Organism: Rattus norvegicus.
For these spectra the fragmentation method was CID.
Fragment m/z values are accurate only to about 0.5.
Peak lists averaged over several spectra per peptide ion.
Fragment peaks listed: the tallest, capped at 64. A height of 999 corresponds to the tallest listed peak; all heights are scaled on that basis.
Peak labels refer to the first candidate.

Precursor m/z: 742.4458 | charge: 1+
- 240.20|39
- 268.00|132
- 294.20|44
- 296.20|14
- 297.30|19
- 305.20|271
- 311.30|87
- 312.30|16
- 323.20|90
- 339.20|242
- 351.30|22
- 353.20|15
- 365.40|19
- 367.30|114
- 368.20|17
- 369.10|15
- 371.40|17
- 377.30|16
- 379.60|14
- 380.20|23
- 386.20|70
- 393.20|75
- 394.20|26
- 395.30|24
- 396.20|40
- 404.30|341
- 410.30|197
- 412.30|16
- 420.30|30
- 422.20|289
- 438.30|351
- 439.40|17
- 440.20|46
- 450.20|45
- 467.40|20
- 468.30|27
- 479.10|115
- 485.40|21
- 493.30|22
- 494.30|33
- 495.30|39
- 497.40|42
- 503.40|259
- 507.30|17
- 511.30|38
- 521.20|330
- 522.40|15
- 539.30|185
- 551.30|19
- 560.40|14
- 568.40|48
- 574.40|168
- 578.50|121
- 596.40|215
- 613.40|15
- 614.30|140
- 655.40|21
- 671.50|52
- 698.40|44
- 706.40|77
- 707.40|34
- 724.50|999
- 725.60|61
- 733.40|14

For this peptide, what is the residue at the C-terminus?
K, that is, lysine.

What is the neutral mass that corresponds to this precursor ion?
741.439 Da, found by subtracting 1.00728 from the m/z and multiplying the difference by 1.

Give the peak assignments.
* 305.20 = y3
* 311.30 = a4
* 339.20 = b4
* 404.30 = y4
* 410.30 = a5
* 420.30 = b5-H2O
* 438.30 = b5
* 439.40 = b5 isotope
* 503.40 = y5
* 521.20 = b6-H2O
* 539.30 = b6
* 574.40 = y6
* 578.50 = b7-H2O
* 596.40 = b7
* 724.50 = p-H2O

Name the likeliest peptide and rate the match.
APAVVTGK [0.99]

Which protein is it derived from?
Aquaporin-2 (Aqp2, P34080), residues 190 to 197.

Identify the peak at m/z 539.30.
m/z 539.30, ion b6, the first 6 residues (APAVVT), charge 1+.

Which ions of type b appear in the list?
b4, b5, b6 and b7.